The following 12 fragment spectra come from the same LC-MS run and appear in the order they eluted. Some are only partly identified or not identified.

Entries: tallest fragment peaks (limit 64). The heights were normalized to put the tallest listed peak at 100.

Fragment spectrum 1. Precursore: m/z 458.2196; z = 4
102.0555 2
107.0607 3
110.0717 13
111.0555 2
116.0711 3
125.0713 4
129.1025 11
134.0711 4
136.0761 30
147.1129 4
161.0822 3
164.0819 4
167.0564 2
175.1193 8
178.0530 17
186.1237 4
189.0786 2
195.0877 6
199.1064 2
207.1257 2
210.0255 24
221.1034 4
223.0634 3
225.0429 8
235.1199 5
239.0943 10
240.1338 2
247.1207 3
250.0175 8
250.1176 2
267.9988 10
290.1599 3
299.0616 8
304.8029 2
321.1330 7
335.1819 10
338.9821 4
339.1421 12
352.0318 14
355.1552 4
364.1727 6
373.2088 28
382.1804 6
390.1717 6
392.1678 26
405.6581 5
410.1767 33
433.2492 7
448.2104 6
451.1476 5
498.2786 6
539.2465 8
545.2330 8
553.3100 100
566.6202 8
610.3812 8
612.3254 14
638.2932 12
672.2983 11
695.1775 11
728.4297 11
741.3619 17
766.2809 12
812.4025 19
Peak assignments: y1 +K at 147.1129, y3 +PE at 373.2088, y7 at 728.4297, y8 2+ +H at 433.2492, b2 +HG at 195.0877, b4 +GS at 339.1421, b5 +A at 410.1767, y1-H2O at 129.1025, b4-H2O at 321.1330, b5-H2O at 392.1678, a5 at 382.1804, E immonium at 102.0555, H immonium at 110.0717, Y immonium at 136.0761
Proposed peptide: HGGSAYNYDHGLGKPEK (confidence 0.90)
Matched intensity: 30% | Cleavages seen: 7 of 16

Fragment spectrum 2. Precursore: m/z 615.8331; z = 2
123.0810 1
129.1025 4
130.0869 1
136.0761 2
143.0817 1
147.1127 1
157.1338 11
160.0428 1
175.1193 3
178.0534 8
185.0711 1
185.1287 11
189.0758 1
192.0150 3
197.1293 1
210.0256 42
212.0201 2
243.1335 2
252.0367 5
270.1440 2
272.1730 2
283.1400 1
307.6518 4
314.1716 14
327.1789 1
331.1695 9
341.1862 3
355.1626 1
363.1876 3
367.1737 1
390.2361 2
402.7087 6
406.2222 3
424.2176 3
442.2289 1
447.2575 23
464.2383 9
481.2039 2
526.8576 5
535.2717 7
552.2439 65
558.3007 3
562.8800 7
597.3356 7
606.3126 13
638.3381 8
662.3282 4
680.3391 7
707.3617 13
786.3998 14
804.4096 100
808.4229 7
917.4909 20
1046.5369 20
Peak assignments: y1 +K at 147.1127, y3 +SE at 363.1876, y4 +T at 464.2383, y5 +A at 535.2717, y6 +A at 606.3126, y7 +T at 707.3617, y8 +P at 804.4096, y8 2+ at 402.7087, y9 +L at 917.4909, y10 +E at 1046.5369, b2 +AI at 185.1287, b3 +E at 314.1716, y1-H2O at 129.1025, y1-NH3 at 130.0869, y8-H2O at 786.3998, a2 at 157.1338, int. AA at 143.0817, int. IE at 243.1335, int. PTA at 270.1440, int. PTAAT at 442.2289
Proposed peptide: AIELPTAATSEK (confidence 0.99)
Matched intensity: 52% | Cleavages seen: 9 of 11

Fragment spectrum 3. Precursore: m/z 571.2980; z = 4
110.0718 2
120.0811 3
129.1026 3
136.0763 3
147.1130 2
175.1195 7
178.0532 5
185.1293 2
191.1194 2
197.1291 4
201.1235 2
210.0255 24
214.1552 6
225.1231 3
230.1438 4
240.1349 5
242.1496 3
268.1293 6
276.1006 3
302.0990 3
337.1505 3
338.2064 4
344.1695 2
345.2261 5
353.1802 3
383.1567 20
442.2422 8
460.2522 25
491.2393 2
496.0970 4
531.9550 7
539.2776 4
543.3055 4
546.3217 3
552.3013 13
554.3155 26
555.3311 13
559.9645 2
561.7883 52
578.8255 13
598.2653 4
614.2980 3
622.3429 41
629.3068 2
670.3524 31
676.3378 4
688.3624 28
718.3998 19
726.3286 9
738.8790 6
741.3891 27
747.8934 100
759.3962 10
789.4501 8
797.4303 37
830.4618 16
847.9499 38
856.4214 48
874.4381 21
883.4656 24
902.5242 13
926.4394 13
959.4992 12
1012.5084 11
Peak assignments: y1 +R at 175.1195, y4 2+ +AGR at 230.1438, y10 2+ at 543.3055, y11 2+ +A at 578.8255, y12 2+ +S at 622.3429, y15 2+ +GGH at 747.8934, y16 2+ +V at 797.4303, y16 3+ at 531.9550, y17 2+ +T at 847.9499, y18 2+ +A at 883.4656, b2 +QL at 242.1496, y6-NH3 at 614.2980, y8-NH3 at 856.4214, y15-H2O 2+ at 738.8790, y21-NH3 2+ at 1012.5084, b2-NH3 at 225.1231, b4-NH3 at 353.1802, a2 at 214.1552, int. TV at 201.1235, int. GAM[Oxidation] at 276.1006, H immonium at 110.0718
Proposed peptide: QLGAM[Oxidation]ATVGGHSAVLELGDAGRR (confidence 0.90)
Matched intensity: 44% | Cleavages seen: 10 of 22

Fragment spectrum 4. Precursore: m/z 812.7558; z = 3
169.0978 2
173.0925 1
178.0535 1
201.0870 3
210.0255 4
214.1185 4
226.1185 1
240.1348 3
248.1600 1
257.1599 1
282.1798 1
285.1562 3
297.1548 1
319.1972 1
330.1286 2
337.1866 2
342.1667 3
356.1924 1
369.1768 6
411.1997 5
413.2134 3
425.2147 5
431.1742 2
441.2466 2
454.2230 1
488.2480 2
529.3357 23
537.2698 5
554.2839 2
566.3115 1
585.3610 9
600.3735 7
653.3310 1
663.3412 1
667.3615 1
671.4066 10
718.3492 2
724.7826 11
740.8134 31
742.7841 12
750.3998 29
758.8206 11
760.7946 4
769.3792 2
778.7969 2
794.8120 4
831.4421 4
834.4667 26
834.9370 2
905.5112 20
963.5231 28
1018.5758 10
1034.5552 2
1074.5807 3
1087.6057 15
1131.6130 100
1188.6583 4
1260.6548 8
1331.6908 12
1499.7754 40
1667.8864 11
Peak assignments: y9 at 963.5231, y10 +A at 1034.5552, y11 +P at 1131.6130, y11 2+ at 566.3115, y12 +E at 1260.6548, y13 +A at 1331.6908, y15 +PA at 1499.7754, y15 2+ at 750.3998, y17 +PA at 1667.8864, b3 +AAA at 214.1185, b4 +A at 285.1562, b5 +A at 356.1924, b6 +G at 413.2134, b10 at 769.3792, a4 at 257.1599, int. AP at 169.0978, int. AE-CO at 173.0925, int. AE at 201.0870, int. GAP at 226.1185, int. APA at 240.1348, int. GAPA at 297.1548, int. APAP at 337.1866, int. PAAE at 369.1768, int. PDHSLL at 663.3412
Proposed peptide: AAAAAGVEGAPAPAAEPAPDHSLLGPK (confidence 0.90)
Matched intensity: 52% | Cleavages seen: 11 of 26

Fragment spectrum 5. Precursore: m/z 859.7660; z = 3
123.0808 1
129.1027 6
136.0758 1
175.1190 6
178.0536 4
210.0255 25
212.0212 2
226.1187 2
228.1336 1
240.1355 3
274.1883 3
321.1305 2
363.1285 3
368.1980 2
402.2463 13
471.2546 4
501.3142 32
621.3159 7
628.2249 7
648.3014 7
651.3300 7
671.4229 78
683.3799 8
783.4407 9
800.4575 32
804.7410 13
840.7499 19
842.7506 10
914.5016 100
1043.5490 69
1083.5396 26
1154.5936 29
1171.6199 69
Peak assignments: y1 +R at 175.1190, y2 +V at 274.1883, y3 +Q at 402.2463, y4 +V at 501.3142, y6 +GI at 671.4229, y7 +E at 800.4575, y8 +N at 914.5016, y9 +E at 1043.5490, y10 +Q at 1171.6199, y7-NH3 at 783.4407, b12-H2O at 1154.5936, b13-H2O 2+ at 621.3159, int. VQ at 228.1336
Proposed peptide: LKDGSTELGTVASM[Oxidation]QENEGIVQVR (confidence 0.90)
Matched intensity: 75% | Cleavages seen: 9 of 23

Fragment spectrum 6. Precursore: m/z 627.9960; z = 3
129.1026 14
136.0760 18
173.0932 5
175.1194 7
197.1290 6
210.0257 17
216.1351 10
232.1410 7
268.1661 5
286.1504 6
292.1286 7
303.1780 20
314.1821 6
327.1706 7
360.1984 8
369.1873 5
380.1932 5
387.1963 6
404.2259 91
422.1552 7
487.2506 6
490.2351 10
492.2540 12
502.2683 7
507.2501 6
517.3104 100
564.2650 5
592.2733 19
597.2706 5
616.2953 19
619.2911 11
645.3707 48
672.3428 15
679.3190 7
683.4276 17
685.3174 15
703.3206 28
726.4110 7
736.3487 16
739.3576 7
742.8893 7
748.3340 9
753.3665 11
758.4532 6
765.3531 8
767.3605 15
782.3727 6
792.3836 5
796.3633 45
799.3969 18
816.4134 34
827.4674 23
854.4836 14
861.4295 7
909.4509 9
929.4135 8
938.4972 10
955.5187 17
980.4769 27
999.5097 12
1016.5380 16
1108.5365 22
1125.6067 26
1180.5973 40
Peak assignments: y6 at 726.4110, y7 +T at 827.4674, y8 +Q at 955.5187, y10 +GL at 1125.6067, y13 2+ +PDF at 742.8893, y1-H2O at 129.1026, y8-NH3 at 938.4972, b4-H2O at 380.1932, b6-H2O at 592.2733, b8-H2O at 796.3633, b9-H2O at 909.4509, b14-H2O 2+ at 753.3665
Proposed peptide: QPATPDFGLQTTHEVIK (confidence 0.90)
Matched intensity: 19% | Cleavages seen: 5 of 16

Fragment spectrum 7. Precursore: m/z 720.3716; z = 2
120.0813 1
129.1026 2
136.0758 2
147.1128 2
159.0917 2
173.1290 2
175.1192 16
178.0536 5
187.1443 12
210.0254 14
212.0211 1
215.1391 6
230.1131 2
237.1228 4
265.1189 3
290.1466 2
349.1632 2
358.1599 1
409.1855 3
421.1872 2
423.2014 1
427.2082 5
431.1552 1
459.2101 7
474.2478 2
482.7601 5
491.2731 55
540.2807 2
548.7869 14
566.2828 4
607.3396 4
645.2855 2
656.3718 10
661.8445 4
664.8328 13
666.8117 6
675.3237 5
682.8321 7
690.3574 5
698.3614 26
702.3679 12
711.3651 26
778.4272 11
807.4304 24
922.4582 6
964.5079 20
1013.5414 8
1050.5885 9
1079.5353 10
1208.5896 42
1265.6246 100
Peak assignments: y1 +R at 175.1192, y2 +D at 290.1466, y3 +H at 427.2082, y7 2+ at 491.2731, y8 2+ +D at 548.7869, b2 +TL at 215.1391, b4 +ED at 459.2101, b5 +W at 645.2855, b8 +LVR at 1013.5414, b10 +HD at 1265.6246, y4-NH3 at 566.2828, y6-NH3 at 778.4272, y7-NH3 at 964.5079, y7-NH3 2+ at 482.7601, y8-NH3 at 1079.5353, y9-NH3 at 1208.5896, a2 at 187.1443, parent-H2O 2+ at 711.3651, int. LED at 358.1599, int. EDW at 431.1552, W immonium at 159.0917
Proposed peptide: TLEDWLVRHDR (confidence 0.99)
Matched intensity: 66% | Cleavages seen: 7 of 10

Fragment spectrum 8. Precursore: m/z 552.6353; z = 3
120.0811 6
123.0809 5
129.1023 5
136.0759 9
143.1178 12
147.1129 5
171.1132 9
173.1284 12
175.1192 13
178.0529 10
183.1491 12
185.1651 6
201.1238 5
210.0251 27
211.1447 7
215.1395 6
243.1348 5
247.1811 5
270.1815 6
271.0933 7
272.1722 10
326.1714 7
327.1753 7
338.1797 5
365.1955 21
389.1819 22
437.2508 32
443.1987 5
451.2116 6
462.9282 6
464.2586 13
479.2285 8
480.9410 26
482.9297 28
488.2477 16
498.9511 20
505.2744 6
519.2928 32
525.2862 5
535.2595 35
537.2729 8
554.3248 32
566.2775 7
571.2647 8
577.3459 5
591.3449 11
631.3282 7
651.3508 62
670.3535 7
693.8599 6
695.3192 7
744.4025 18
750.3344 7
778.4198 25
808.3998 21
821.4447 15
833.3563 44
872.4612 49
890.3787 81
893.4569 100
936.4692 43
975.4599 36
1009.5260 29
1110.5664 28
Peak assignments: y1 +R at 175.1192, y2 +P at 272.1722, y4 +FM[Oxidation] at 566.2775, y5 +E at 695.3192, y6 +I at 808.3998, y7 +Q at 936.4692, y11 2+ at 693.8599, b2 +AV at 171.1132, b3 +V at 270.1815, y6-CH4SO at 744.4025, y7-CH4SO at 872.4612, y8-CH4SO at 1009.5260, y9-CH4SO at 1110.5664, a2 at 143.1178, F immonium at 120.0811
Proposed peptide: AVVLVTHQIEFM[Oxidation]PR (confidence 0.90)
Matched intensity: 23% | Cleavages seen: 8 of 13

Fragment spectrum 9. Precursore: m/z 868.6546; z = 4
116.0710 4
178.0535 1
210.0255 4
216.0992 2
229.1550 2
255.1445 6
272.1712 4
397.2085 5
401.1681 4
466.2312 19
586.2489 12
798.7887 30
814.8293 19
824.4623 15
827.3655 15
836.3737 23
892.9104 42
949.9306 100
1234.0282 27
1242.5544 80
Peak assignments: y1 +P at 116.0710, y2 +L at 229.1550, b15 2+ at 836.3737, b16 2+ +L at 892.9104, b17 2+ +N at 949.9306, b23 2+ at 1242.5544, b15-H2O 2+ at 827.3655, b23-NH3 2+ at 1234.0282, int. SQ at 216.0992, int. PSTD at 401.1681, int. PSTDAN at 586.2489
Proposed peptide: ADEAC[Carbamidomethyl]HAHVNHTLSQLNPSTDANPFATGASQLP (confidence 0.60)

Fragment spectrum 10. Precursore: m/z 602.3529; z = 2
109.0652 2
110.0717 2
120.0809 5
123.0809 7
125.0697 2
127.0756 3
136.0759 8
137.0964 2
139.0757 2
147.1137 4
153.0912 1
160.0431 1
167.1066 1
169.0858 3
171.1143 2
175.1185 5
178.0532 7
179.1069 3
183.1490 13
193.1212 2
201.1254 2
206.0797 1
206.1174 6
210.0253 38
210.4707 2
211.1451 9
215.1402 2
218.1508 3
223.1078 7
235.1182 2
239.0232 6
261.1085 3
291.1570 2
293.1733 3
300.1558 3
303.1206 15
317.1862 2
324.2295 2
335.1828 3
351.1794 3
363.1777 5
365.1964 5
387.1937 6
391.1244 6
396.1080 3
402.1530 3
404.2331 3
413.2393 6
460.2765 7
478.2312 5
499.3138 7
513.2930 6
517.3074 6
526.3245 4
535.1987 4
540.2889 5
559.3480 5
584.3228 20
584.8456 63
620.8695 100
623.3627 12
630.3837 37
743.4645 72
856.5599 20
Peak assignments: y1 +K at 147.1137, y2 +A at 218.1508, y4 +EL at 460.2765, y5 +V at 559.3480, y6 +A at 630.3837, y7 +L at 743.4645, y8 +L at 856.5599, y2-NH3 at 201.1254, a2 at 223.1078, int. AVE at 300.1558, int. PLL at 324.2295, int. LAVE at 413.2393, Y immonium at 136.0759
Proposed peptide: YSPLLAVELAK (confidence 0.99)
Matched intensity: 29% | Cleavages seen: 7 of 10

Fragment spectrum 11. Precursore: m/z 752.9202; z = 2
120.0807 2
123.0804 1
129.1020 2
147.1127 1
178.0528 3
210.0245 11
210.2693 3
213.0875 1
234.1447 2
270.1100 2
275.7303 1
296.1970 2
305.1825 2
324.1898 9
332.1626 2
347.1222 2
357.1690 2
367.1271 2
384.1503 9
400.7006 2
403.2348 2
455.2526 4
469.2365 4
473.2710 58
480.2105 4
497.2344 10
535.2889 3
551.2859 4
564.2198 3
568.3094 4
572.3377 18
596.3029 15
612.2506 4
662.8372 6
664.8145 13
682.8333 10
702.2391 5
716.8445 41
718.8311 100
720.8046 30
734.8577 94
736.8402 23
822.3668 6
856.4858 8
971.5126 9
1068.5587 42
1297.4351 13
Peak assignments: y1 +K at 147.1127, y2 +S at 234.1447, y3 +A at 305.1825, y5 +PA at 473.2710, y6 +V at 572.3377, y9 +GNI at 856.4858, y10 +D at 971.5126, y11 +P at 1068.5587, b3 +[Gln->pyro-Glu]-QIV at 324.1898, y1-H2O at 129.1020, y5-H2O at 455.2526, a3 at 296.1970, int. PDG at 270.1100, int. PDGN at 384.1503, int. PDGNI at 497.2344, int. PDGNIV at 596.3029
Proposed peptide: [Gln->pyro-Glu]-QIVLPDGNIVPAASK (confidence 0.99)
Matched intensity: 32% | Cleavages seen: 9 of 14

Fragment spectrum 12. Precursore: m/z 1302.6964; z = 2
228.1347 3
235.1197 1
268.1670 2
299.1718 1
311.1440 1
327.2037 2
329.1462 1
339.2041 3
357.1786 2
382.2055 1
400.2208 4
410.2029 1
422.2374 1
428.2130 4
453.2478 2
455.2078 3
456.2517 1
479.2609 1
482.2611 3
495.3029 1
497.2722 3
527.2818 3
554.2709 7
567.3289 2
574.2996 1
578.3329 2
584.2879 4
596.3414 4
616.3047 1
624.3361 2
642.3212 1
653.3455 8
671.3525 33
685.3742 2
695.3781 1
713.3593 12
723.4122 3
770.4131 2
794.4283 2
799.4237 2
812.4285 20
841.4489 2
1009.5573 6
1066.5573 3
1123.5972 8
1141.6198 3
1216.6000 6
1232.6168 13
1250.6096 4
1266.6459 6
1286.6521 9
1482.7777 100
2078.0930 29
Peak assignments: y5 at 574.2996, y6 +P at 671.3525, y7 +V at 770.4131, y8 +A at 841.4489, y10 +PA at 1009.5573, y11 +G at 1066.5573, y12 +G at 1123.5972, y13 +Y at 1286.6521, y15 +PV at 1482.7777, y22 at 2078.0930, b3 +GAV at 228.1347, b4 +V at 327.2037, b5 +E at 456.2517, b6 +A at 527.2818, b7 +P at 624.3361, b8 +V at 723.4122, b9 +A at 794.4283, a7 at 596.3414, int. PH at 235.1197, int. APV at 268.1670, int. APVA at 339.2041, int. PHGY at 455.2078, int. PVAATG at 497.2722, int. PHGYV at 554.2709
Proposed peptide: GAVVEAPVAATGVPVYGGPAAVPHGYVV (confidence 0.99)
Matched intensity: 68% | Cleavages seen: 16 of 27

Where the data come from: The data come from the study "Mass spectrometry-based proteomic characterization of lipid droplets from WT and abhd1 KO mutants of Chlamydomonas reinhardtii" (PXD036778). Origin (species): Chlamydomonas reinhardtii. Lipid droplets were isolated from nitrogen-starved Chlamydomonas reinhardtii wild type and two abhd1 insertional knockout mutants. Label-free proteomics compares the LD protein composition between the mutants and wild type, with three replicates each. Sample conditions: material: isolated lipid droplets; treatment: nitrogen starvation; genotype: wild type. Proteolysis: trypsin. The mass spectrometer used for acquisition was Q Exactive HF.